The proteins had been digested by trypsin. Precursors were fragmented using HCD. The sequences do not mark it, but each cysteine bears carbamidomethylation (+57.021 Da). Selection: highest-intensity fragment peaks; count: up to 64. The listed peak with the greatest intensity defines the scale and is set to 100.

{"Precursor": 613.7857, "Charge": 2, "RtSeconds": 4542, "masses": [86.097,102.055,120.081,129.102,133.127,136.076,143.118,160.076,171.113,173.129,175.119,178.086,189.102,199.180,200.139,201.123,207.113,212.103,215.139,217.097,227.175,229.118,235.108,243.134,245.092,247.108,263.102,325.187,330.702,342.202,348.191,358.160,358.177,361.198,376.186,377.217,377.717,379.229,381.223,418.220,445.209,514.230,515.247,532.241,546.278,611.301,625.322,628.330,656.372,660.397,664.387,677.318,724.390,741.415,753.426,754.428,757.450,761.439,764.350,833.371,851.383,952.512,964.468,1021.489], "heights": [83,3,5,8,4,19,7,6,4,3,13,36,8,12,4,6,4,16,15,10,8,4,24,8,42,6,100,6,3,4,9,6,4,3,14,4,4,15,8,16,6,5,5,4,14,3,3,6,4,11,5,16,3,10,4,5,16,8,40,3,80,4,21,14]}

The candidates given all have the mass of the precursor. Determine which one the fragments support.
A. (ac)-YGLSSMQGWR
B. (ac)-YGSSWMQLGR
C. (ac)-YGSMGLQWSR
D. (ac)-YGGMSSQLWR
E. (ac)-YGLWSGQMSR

Result: A, (ac)-YGLSSMQGWR.

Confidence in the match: almost certain
Peak assignments: 86.097 = Imm-L/I; 136.076 = Imm-Y; 143.118 = int GL-CO; 171.113 = int GL; 173.129 = int LS-CO; 175.119 = y1; 178.086 = a1; 201.123 = int LS; 235.108 = a2; 245.092 = b2-H2O; 263.102 = b2; 348.191 = a3; 358.177 = b3-H2O; 361.198 = y2; 376.186 = b3; 418.220 = y3; 445.209 = b4-H2O; 532.241 = b5-H2O; 546.278 = y4; 677.318 = y5; 764.350 = y6; 833.371 = y7-H2O; 851.383 = y7; 964.468 = y8; 1021.489 = y9